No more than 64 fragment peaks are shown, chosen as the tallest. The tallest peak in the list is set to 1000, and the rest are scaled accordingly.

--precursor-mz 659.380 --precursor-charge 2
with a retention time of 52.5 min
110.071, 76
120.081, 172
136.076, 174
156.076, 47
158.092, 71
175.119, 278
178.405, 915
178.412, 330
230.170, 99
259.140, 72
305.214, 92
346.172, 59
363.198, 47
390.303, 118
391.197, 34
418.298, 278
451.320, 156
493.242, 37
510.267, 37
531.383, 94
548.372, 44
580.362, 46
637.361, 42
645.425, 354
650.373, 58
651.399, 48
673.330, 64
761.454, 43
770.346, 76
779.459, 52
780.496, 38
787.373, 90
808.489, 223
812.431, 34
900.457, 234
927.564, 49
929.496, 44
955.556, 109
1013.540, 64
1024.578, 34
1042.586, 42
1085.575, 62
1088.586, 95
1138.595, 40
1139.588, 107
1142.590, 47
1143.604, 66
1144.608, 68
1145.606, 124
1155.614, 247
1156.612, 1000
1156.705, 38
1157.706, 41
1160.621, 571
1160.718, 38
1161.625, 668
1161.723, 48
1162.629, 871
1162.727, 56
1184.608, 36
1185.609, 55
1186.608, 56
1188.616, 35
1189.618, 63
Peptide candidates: {"[TMTpro]-ILNYFSTR": "99%"}
Elemental formula: C55[13C]7H97N13[15N]2O16 | Monoisotopic mass: 1316.7413 Da | Explained intensity: 31% | Bond coverage: 7 of 7 | From protein: Triacylglycerol hydrolase DDHD2 (DDHD2, O94830) | Observed mass: 1316.745 Da | Residues whose order the peaks leave open: none
Fragment ions:
F immonium	120.081
Y immonium	136.076
y1-NH3	158.092
y1	175.119
y2-NH3	259.140
tag ion	305.214
y3-NH3	346.172
y3	363.198
a1	390.303
LNY internal	391.197
b1	418.298
y4-NH3	493.242
y4	510.267
b2	531.383
b3	645.425
prec-H2O²⁺	650.373
y5	673.330
y6-NH3	770.346
a4	780.496
y6	787.373
b4	808.489
y7	900.457
a5	927.564
b5	955.556
b6-H2O	1024.578
b6	1042.586

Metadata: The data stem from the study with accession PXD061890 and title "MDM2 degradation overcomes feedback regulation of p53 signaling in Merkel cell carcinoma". The biological source of the sample is Homo sapiens. The peptides result from digestion with trypsin. Instrument: Orbitrap Fusion Lumos, HCD.